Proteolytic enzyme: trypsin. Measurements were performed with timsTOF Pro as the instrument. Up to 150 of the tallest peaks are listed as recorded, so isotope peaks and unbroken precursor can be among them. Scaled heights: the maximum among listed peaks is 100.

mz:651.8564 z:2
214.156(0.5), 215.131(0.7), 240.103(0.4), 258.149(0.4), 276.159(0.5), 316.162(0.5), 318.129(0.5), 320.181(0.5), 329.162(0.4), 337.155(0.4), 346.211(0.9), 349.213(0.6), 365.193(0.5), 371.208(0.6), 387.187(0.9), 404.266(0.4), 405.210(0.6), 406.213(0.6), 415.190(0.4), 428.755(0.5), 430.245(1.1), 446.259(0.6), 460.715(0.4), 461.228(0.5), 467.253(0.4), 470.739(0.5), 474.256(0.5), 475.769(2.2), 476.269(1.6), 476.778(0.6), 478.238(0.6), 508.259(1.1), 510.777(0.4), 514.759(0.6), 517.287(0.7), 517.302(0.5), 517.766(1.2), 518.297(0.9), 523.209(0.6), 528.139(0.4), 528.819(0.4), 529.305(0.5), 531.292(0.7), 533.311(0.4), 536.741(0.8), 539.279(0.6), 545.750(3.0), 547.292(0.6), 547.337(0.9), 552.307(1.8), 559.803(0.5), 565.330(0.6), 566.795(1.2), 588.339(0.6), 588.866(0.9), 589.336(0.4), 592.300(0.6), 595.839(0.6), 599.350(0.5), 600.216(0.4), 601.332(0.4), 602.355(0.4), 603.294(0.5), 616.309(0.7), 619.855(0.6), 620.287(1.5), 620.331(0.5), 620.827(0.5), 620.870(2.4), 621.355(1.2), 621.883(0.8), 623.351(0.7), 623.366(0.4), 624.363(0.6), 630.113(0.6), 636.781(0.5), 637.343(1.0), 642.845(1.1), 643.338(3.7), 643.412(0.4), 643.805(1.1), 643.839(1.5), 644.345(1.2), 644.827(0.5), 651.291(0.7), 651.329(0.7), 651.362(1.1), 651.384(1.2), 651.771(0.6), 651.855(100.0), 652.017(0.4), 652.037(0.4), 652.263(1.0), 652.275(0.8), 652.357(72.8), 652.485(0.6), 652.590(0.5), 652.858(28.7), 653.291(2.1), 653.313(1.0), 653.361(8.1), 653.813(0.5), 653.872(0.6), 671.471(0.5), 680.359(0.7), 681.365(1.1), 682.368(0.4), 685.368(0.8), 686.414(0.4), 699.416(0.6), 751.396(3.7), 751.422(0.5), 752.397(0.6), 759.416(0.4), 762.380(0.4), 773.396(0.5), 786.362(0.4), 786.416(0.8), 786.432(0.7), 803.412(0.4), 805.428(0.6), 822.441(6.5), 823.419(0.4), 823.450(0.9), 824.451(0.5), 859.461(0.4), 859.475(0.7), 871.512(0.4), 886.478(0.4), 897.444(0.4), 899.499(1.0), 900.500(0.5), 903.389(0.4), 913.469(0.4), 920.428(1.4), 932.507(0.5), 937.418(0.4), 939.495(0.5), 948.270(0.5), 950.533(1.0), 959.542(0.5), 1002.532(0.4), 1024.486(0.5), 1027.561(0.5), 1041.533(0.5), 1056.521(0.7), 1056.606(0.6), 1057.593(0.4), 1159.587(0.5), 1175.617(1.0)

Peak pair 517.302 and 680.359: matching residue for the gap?
The gap equals 163.057 and corresponds to tyrosine (Y), which has a residue mass of 163.063.

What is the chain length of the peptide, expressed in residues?
11 residues.

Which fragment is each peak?
276.159	y2
517.302	y4
680.359	y5
751.396	y6
822.441	y7
950.533	y8
475.769	y8++
552.307	b5
623.351	b6
786.416	b7
899.499	b8
1027.561	b9
258.149	y2-H2O
387.187	y3-NH3
932.507	y8-H2O
467.253	y8-NH3++
642.845	precursor-H2O++
643.338	precursor-NH3++
651.855	precursor++
476.269	y8++ 13C
643.839	precursor-NH3++ 13C
644.345	precursor-NH3++ 13C2
752.397	y6 13C
823.450	y7 13C
824.451	y7 13C2
900.500	b8 13C

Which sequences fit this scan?
1) (-17.03)-QQIKAAYLQEK	confident, 99%

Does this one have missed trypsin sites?
The number of missed sites is 1: after K4.